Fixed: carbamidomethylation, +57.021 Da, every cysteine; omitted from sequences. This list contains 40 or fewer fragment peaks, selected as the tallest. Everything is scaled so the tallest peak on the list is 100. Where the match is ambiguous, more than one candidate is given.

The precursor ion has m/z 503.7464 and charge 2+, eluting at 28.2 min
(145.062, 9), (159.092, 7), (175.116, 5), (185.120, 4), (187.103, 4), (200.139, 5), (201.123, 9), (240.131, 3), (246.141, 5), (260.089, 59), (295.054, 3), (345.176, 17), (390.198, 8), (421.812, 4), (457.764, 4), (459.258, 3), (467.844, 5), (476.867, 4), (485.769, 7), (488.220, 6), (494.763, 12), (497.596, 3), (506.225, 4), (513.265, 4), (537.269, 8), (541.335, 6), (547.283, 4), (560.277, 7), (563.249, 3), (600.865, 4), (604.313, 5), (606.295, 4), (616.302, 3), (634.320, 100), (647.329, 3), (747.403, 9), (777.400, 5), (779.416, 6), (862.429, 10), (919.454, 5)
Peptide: SGDIPFGGEK
Certainty: confident
Runners-up: none
Modifications: none
Theoretical neutral mass: 1005.4767 Da
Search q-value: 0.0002
Protein's organism: Toxoplasma gondii
Stretches of unproven order: G7-K10
Peaks accounted for: {"390.198": "y4", "537.269": "y5", "634.320": "y6", "747.403": "y7", "862.429": "y8", "919.454": "y9", "145.062": "b2", "260.089": "b3", "616.302": "y6-H2O"}

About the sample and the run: Taxonomy: Toxoplasma gondii ME49. Experimental condition: extract: streptavidin enrichment of biotinylated proteins, in-gel tryptic digest. Protease: trypsin.